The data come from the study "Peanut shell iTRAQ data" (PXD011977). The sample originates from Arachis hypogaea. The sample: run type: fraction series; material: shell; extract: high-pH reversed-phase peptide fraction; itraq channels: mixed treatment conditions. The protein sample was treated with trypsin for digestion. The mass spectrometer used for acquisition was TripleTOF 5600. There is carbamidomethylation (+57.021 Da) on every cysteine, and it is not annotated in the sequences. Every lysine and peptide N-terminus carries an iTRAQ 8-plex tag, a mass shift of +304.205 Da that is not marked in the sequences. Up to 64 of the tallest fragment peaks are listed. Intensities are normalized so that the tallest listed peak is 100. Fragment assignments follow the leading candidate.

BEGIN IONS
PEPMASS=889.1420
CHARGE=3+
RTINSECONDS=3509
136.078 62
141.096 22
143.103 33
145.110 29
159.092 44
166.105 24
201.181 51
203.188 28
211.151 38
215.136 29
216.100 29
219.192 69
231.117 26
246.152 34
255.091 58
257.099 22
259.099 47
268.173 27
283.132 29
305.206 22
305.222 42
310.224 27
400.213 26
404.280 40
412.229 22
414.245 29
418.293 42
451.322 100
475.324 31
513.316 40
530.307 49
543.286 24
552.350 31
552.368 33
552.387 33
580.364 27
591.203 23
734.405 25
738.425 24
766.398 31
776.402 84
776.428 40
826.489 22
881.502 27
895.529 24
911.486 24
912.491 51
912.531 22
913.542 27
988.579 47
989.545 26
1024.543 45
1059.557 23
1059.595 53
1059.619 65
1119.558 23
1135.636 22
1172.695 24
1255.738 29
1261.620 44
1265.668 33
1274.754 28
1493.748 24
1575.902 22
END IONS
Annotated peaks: y1 at 451.322; y2 at 552.368; y5 at 912.491; y8 at 1261.620; y10 at 1493.748; b2 at 475.324; b5 at 776.402; b7 at 988.579; b8 at 1059.595; b9 at 1172.695; y2-17^2+ at 268.173; b10-18 at 1255.738; imm(W) at 159.092
Putative peptide: AVEGDIVAITMDSFSSWTK (98%)
PTMs: only the fixed ones
Elemental formula: C105[13C]14H189N27[15N]2O37S
Monoisotopic mass: 2664.3930 Da
Precursor mass error: +4.2 ppm
Intensity explained: 26%
Bond coverage: 9 of 18